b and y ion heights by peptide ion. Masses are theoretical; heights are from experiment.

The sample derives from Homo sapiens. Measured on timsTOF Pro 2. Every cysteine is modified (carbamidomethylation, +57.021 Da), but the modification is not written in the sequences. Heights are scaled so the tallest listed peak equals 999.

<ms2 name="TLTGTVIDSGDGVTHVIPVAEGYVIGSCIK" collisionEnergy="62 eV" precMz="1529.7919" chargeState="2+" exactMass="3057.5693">
<productMz>686.408 420.228 564.281 1060.516 1505.803 776.433 474.256 996.518 1666.865 677.365 801.435 573.324 1392.719 1196.598</productMz>
<ab>999 990 944 944 926 742 495 495 486 376 376 339 321 284</ab>
<ann>"b7" "y3" "y5" "b11" "y14" "y7" "b5" "y9" "b17" "y6" "b8" "b6" "y13" "y11"</ann>
</ms2>

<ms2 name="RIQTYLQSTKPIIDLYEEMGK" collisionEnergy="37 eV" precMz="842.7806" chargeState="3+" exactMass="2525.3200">
<productMz>388.227 464.217 984.434 1065.045 1091.584 903.505 829.467 654.331 756.323 775.446 990.537 662.362 1307.655</productMz>
<ab>999 687 593 543 468 393 387 356 325 250 231 56 56</ab>
<ann>"b6++" "y4" "y8" "y18++" "b9" "b7" "b14++" "y11++" "y6" "b6" "b8" "b5" "y11"</ann>
</ms2>

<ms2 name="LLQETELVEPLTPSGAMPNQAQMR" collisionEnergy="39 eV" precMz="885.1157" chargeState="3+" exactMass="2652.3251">
<productMz>644.300 844.409 1055.562 926.519 1287.593 694.824 585.324 799.893 422.708 864.414 488.229 484.277 913.948 633.314 747.357 827.451 306.159 434.218 1046.487 714.367 552.258 1190.541 975.450 505.255 355.234 1366.746 1103.508 1214.086 1265.699</productMz>
<ab>999 620 335 309 300 252 219 210 209 198 188 182 162 146 146 144 139 134 125 122 116 104 102 99 94 92 71 19 16</ab>
<ann>"y12++" "y7" "b9" "b8" "y12" "y13++" "b5" "y15++" "y7++" "y16++" "y8++" "b4" "y17++" "y5" "y6" "b7" "y2" "y3" "y9" "b6" "y10++" "y11" "y8" "y4" "b3" "b12" "y10" "y22++" "b11"</ann>
</ms2>

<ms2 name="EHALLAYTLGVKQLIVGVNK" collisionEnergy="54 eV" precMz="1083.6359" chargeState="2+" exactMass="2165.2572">
<productMz>338.146 635.351 1154.726 798.414 451.230 1069.568 516.314 1012.546 1267.810 417.246 564.314 1168.636 629.398</productMz>
<ab>999 701 556 548 451 451 443 435 435 427 274 242 185</ab>
<ann>"b3" "b6" "y11" "b7" "b4" "b10" "y5" "b9" "y12" "y4" "b5" "b11" "y6"</ann>
</ms2>

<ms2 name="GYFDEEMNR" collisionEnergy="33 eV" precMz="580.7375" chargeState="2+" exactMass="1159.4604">
<productMz>678.288 793.315 940.383 549.245 289.162 420.202 221.092 483.187 612.230</productMz>
<ab>999 520 410 277 205 182 138 132 108</ab>
<ann>"y5" "y6" "y7" "y4" "y2" "y3" "b2" "b4" "b5"</ann>
</ms2>

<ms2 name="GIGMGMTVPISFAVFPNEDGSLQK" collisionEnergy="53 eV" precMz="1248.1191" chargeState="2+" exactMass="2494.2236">
<productMz>747.353 475.287 957.490 547.237 1134.543 648.284 1508.764 1191.590 844.406 987.474 532.309 647.336 1233.611 890.421 1538.749</productMz>
<ab>999 947 801 740 715 612 551 542 534 482 465 379 362 258 181</ab>
<ann>"b8" "y4" "b10" "b6" "y10" "b7" "b15" "b12" "b9" "y9" "y5" "y6" "y11" "y8" "y14"</ann>
</ms2>

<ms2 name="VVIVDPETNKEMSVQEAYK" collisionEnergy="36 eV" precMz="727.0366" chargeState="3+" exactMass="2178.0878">
<productMz>990.983 934.441 884.907 835.427 737.383 955.455 663.822 312.228 827.393 714.345 526.324 1040.517 510.256 935.467 310.176 381.213 411.297 1427.683 1084.498 778.867 824.415 1224.647 1326.636 638.314</productMz>
<ab>999 524 437 368 345 326 278 259 253 251 229 226 216 196 181 179 159 149 147 144 132 124 94 77</ab>
<ann>"y17++" "y16++" "y15++" "b15++" "y6" "y8" "y11++" "b3" "y14++" "y12++" "b5" "y18++" "y4" "b17++" "y2" "y3" "b4" "y12" "y9" "y13++" "y7" "b11" "y11" "y5"</ann>
</ms2>

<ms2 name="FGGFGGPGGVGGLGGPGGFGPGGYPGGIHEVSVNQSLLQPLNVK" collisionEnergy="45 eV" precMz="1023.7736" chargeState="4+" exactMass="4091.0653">
<productMz>811.504 1252.169 570.361 698.420 833.394 1175.132 462.797 1174.564 947.437 1065.089 570.343 523.230 1328.638 924.588 620.283 1203.642 406.255 1280.680 246.181 473.308 734.326 1060.521 1253.721 890.416 1354.214 1420.183 1382.724 262.119 1011.620 1146.621 466.208 360.224 677.304 409.187 1117.542 1488.272 1016.563 1589.750 1385.660 1459.762 1532.728 1139.678 902.999</productMz>
<ab>999 919 815 810 594 586 534 521 433 413 409 389 385 381 365 349 345 337 333 317 317 309 309 301 285 285 281 269 269 241 225 209 201 193 193 193 189 173 165 165 160 152 36</ab>
<ann>"y7" "y24++" "y5" "y6" "b10" "y22++" "y8++" "b15" "b12" "y20++" "y10++" "b6" "b17" "y8" "b7" "y23++" "y7++" "y25++" "y2" "y4" "b9" "b13" "y11" "b11" "y26++" "b33++" "y27++" "b3" "y9" "y21++" "b5" "y3" "b8" "b4" "b14" "y30++" "y19++" "b20" "b18" "y29++" "b19" "y10" "y16++"</ann>
</ms2>

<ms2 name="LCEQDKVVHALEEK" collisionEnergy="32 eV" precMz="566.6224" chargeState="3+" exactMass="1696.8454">
<productMz>648.351 712.873 792.888 590.793 589.319 276.155 726.378 873.413 518.282 646.250 584.322 774.345 924.515 825.446 1167.637 972.482</productMz>
<ab>999 967 951 910 765 709 685 660 637 580 572 491 346 298 169 89</ab>
<ann>"y11++" "y12++" "y13++" "b10++" "y5" "y2" "y6" "b7" "y4" "b5" "y10++" "b6" "y8" "y7" "y10" "b8"</ann>
</ms2>

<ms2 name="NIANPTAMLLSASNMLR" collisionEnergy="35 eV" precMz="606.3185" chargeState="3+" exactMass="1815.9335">
<productMz>682.352 228.134 691.356 620.318 611.315 413.214 778.388 1135.596 533.286 891.472 813.392 1206.633 419.243 926.476 1004.556</productMz>
<ab>999 643 612 575 543 537 524 524 512 431 350 275 256 219 181</ab>
<ann>"b7" "b2" "y6" "y5" "b6" "b4" "y7" "y10" "y4" "y8" "b8" "y11" "y3" "b9" "y9"</ann>
</ms2>

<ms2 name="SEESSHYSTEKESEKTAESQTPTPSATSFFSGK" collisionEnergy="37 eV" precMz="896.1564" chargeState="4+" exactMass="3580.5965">
<productMz>514.756 633.268 1178.507 1129.552 1028.505 1127.983 613.806 773.383 1226.605</productMz>
<ab>999 668 623 593 488 390 68 68 68</ab>
<ann>"y10++" "b11++" "b21++" "y11" "y10" "b20++" "y12++" "y7" "y12"</ann>
</ms2>

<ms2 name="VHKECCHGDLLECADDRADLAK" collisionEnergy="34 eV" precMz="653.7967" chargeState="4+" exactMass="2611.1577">
<productMz>654.303 394.717 567.764 739.829 688.827 831.394 632.285 476.200 979.938 331.234 562.224 618.766 970.390 745.369 802.883 237.135 1048.441 788.426 1124.475 974.490</productMz>
<ab>999 781 654 642 630 593 575 569 545 527 515 509 497 454 442 412 333 327 315 151</ab>
<ann>"b5" "y7++" "y10++" "b12++" "y12++" "y15++" "y11++" "b7++" "y17++" "y3" "b9++" "b10++" "b16++" "y13++" "y14++" "b2" "b17++" "y7" "y19++" "y9"</ann>
</ms2>